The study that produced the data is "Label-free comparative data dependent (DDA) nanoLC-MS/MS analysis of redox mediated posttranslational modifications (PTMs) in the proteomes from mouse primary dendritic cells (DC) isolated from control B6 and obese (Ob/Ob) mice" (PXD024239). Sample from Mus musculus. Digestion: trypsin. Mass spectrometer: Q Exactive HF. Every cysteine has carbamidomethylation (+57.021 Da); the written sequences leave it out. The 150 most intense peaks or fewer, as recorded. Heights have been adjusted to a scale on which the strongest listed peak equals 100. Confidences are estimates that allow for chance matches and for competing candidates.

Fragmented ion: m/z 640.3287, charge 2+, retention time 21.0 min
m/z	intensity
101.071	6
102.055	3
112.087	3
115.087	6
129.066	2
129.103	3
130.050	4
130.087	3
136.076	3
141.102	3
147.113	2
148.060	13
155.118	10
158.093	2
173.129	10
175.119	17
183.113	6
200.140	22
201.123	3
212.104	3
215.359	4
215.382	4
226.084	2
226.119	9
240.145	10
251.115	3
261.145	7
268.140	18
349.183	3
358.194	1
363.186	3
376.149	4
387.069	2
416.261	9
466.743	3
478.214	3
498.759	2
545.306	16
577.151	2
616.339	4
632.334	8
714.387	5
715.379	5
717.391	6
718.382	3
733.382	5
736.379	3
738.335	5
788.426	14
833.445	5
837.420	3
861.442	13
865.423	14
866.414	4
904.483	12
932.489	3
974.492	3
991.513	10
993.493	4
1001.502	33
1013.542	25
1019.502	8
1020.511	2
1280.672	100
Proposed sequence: RTLSSSTQASIE
Confidence in the match: 70%
Other possibilities: RTLSSSTQASLE, 30%
Peaks accounted for (best match): y1 (148.060); y2 (261.145); b5 (545.306); b6 (632.334); b7 (733.382); b8 (861.442); b9 (932.489); b9²⁺ (466.743); b10 (1019.502); y1-H2O (130.050); b2-H2O (240.145); b7-H2O (715.379); b7-H2O²⁺ (358.194); b10-H2O (1001.502); a8 (833.445); a9 (904.483); a10 (991.513); immonium Q (101.071); immonium E (102.055); immonium R-NH3 (112.087); b10+i (1020.511)